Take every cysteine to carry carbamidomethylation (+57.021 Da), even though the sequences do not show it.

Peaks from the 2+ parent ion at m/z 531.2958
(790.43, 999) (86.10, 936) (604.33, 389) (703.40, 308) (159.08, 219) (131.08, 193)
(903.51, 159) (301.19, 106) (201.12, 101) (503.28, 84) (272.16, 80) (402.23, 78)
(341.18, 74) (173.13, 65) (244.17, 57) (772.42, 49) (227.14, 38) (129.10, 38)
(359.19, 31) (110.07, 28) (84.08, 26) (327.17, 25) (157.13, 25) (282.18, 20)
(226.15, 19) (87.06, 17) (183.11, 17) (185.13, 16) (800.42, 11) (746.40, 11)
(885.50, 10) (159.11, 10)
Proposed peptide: SAISVTTTGPK (confidence 99%)
PTMs: none | Molecular formula: C45H80N12O17 | Calculated monoisotopic mass: 1060.5764 Da | Share of listed intensity explained: 97% | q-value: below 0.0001 | Species: Sordaria macrospora
Assignments:
(790.43, 999)(y8) (86.10, 936)(L/I immonium) (604.33, 389)(y6) (703.40, 308)(y7) (159.08, 219)(b2) (131.08, 193)(a2)
(903.51, 159)(y9) (301.19, 106)(y3) (201.12, 101)(internal IS) (503.28, 84)(y5) (272.16, 80)(b3) (402.23, 78)(y4)
(341.18, 74)(b4-18) (173.13, 65)(internal IS-28) (244.17, 57)(y2) (772.42, 49)(y8-18) (227.14, 38)(y2-17) (129.10, 38)(y1-18)
(359.19, 31)(b4) (110.07, 28)(unassigned) (84.08, 26)(K-17 immonium) (327.17, 25)(unassigned) (157.13, 25)(internal AI-28) (282.18, 20)(unassigned)
(226.15, 19)(y2-18) (87.06, 17)(unassigned) (183.11, 17)(internal IS-18) (185.13, 16)(internal AI) (800.42, 11)(b9-18) (746.40, 11)(unassigned)
(885.50, 10)(y9-18) (159.11, 10)(unassigned)

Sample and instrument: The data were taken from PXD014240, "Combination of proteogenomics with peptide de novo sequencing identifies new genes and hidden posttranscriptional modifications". Organism: Sordaria macrospora. Sample details: strain: R19027 (wild type); genotype: wild type; genome: PRJNA391581; material: mycelium; time: 7 days; medium: BMM liquid medium; method: trypsin digestion, pH 8. Digest: trypsin.